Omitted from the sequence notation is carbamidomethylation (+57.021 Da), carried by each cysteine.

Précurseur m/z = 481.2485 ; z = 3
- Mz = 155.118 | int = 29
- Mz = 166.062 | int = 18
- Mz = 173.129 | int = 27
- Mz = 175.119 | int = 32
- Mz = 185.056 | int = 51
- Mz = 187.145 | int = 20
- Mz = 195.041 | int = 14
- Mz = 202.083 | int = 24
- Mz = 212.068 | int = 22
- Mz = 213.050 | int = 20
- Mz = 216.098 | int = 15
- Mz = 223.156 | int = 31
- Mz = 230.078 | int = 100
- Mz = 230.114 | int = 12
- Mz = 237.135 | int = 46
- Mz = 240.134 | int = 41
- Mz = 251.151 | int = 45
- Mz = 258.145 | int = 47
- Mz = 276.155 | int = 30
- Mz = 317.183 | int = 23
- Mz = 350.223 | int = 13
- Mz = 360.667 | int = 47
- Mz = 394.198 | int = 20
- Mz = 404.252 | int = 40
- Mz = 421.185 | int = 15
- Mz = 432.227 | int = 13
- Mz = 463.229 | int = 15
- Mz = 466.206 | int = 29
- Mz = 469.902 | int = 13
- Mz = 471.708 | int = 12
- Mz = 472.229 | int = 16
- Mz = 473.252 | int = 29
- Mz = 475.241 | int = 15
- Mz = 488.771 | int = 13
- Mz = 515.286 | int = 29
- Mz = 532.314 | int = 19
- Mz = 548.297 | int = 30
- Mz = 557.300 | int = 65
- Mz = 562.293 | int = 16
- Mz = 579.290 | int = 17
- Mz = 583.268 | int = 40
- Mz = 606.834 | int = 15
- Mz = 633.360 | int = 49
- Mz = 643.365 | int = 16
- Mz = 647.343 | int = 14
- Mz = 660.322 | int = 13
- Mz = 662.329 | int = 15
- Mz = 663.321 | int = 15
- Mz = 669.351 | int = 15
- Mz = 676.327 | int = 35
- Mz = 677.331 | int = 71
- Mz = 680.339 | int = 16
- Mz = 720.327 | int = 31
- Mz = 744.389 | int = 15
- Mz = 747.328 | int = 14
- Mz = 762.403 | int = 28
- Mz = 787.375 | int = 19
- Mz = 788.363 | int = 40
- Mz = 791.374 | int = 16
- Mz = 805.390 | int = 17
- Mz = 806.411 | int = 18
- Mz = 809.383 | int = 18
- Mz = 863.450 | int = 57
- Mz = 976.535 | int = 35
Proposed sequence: DNVHLTETQKEK
How sure: almost certain
Other contenders: none close
Modified residues: none
Chemical formula: C60H100N18O23
Theoretical neutral mass: 1440.7209 Da
Share of listed intensity explained: 54%
Cleavages seen: 9 of 11
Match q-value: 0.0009
Neutral mass: 1440.724 Da
Peptide ends: one end was not made by the enzyme
Residues whose order the peaks leave open: D1-N2, E11-K12
Explained peaks: a2 202.08 | b2-H2O 212.07 | b2-NH3 213.05 | int(HL-CO) 223.16 | b2 230.08 | int(TQ) 230.11 | int(VH) 237.14 | int(HL) 251.15 | y2-H2O 258.15 | y2 276.16 | y5++ 317.18 | y3 404.25 | y7++ 432.23 | b4 466.21 | parent-H2O+++ 475.24 | y8++ 488.77 | y4-NH3 515.29 | y4 532.31 | y9-H2O++ 548.30 | y9++ 557.30 | b5 579.29 | y10++ 606.83 | y5 633.36 | b6-H2O 662.33 | b6 680.34 | y6-H2O 744.39 | y6 762.40 | b7-H2O 791.37 | b7 809.38 | y7 863.45 | y8 976.54

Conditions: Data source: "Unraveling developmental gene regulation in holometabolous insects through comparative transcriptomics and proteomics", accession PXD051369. Taxonomy: Bombyx mori. The sample: material: whole animal; time: pupa, day 3 post-pupation; stage: pupa. The enzyme used for digestion was trypsin. Acquisition details: instrument Orbitrap Exploris 480, fragmentation HCD.